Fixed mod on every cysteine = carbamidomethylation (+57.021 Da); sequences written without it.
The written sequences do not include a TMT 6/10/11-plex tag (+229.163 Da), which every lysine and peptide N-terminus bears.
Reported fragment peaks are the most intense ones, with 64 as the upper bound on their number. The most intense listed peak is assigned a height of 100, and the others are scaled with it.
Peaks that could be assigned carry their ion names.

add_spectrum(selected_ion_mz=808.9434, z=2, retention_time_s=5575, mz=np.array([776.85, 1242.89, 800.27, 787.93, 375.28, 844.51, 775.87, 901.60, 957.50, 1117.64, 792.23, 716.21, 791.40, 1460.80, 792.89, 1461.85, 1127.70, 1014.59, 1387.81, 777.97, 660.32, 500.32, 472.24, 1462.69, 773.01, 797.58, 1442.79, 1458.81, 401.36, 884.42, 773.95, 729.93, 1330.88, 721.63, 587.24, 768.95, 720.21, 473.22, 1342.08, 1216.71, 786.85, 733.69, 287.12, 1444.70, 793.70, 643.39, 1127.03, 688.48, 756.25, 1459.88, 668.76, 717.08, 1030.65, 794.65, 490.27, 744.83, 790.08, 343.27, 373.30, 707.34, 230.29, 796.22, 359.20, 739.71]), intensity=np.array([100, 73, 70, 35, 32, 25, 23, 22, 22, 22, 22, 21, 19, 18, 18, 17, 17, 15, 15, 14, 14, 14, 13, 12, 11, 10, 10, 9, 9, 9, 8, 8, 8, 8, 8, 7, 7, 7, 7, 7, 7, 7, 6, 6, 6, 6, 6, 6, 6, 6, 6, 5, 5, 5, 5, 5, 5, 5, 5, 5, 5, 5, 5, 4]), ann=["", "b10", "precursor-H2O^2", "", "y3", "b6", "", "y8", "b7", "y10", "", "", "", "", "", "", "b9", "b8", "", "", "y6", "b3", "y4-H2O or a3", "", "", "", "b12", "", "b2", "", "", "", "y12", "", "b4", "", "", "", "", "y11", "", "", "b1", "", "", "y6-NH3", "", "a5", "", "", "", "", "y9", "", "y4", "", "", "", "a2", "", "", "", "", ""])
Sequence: GNVSEQLGLDVTR (prob. 99%)
Elemental formula: C65[13C]4H118N19[15N]O24
Precursor mass error: -0.6 ppm
Intensity explained: 45%
Bonds covered: 11 of 12
Neutral mass: 1615.872 Da
Residues the ladder does not order: V11-T12

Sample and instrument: Species: Paratrimastix pyriformis. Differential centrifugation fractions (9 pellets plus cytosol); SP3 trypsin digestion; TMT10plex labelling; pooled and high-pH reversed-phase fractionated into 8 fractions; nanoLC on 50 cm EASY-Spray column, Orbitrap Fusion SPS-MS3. For digestion, trypsin was used. The mass spectrometer used was Orbitrap Fusion, with CID as the fragmentation method. The fragment scans are low resolution (about ±0.5 m/z).